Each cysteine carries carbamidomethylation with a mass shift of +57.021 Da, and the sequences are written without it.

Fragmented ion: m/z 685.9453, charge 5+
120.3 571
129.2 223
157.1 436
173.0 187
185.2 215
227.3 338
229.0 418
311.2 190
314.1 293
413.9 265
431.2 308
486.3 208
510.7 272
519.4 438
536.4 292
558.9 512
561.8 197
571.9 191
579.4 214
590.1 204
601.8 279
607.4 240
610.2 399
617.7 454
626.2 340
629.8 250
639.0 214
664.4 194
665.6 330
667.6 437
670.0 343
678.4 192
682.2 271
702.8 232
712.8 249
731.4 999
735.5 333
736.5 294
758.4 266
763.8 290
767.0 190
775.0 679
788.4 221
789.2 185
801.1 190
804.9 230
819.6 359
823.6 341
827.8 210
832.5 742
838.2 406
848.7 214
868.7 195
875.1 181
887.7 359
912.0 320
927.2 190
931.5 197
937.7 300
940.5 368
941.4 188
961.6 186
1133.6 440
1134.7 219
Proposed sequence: ALEVAEEKEAMAQFGSADSGASLGDILGAAFNKK
Certainty: 0.90
PTMs: none; Monoisotopic mass: 3424.6821 Da; Precursor mass error: +2.4 ppm; Share of listed intensity explained: 32%; Bond coverage: 14 of 33; Protein match: 30S ribosomal protein S1 (rpsA, A0A1S1P200); Protein positions: 531-564; Organism: Methylorubrum extorquens
Fragment ions: 120.3 immonium F, 157.1 a2, 185.2 b2, 314.1 b3, 536.4 y4, 579.4 y18^3, 607.4 y5, 667.6 y13^2, 678.4 y6, 731.4 y15^2, 735.5 y7, 832.5 y17^2, 848.7 y8, 912.0 y19^2, 961.6 y9, 1133.6 y11, 1134.7 y11+i

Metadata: The sample under study is from Methylorubrum extorquens PA1. Conditions of this sample: strain: PA1; material: bacterial cells. Proteins were proteolysed with trypsin. MS/MS on Orbitrap Fusion, fragmentation by HCD. Expect fragment mass errors of up to 0.5 m/z.